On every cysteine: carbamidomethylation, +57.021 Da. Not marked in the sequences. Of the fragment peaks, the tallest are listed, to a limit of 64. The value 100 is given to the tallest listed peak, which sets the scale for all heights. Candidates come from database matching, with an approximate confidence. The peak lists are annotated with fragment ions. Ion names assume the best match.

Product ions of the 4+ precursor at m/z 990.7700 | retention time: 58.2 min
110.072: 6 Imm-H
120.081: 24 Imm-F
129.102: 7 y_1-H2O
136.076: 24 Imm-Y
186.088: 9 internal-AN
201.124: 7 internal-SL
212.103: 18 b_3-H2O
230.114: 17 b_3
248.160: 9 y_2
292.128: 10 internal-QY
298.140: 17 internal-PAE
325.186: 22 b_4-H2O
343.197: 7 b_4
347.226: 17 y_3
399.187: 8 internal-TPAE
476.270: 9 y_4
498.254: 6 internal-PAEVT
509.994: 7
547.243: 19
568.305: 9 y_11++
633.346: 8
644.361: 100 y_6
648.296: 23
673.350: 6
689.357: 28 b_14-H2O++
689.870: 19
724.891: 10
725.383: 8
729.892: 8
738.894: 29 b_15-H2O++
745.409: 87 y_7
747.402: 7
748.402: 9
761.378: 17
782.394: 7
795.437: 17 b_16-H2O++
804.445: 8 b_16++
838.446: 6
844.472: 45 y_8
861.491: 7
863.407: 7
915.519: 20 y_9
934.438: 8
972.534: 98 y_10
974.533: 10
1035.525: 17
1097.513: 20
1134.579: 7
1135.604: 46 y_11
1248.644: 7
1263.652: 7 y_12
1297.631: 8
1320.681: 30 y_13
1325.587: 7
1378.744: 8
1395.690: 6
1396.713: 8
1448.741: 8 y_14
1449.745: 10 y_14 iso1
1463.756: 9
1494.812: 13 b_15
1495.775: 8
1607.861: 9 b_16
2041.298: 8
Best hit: GATIPYHPSLSLGTVLLSANQGFSVQGQYGAVTPAEVTK selected as M+1
Confidence: 85%
Competing matches: something unlisted - 15%
Bonds covered: 16 of 38
Taxon: Homo sapiens
Measured neutral mass: 3959.051 Da (M+1 peak)
Order taken from the database: G1-T3, P5-V15, L17-V25, P34-A35, T38-K39

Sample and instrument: The origin of the sample is Homo sapiens. The proteins underwent trypsin digestion. Dissociation method: HCD.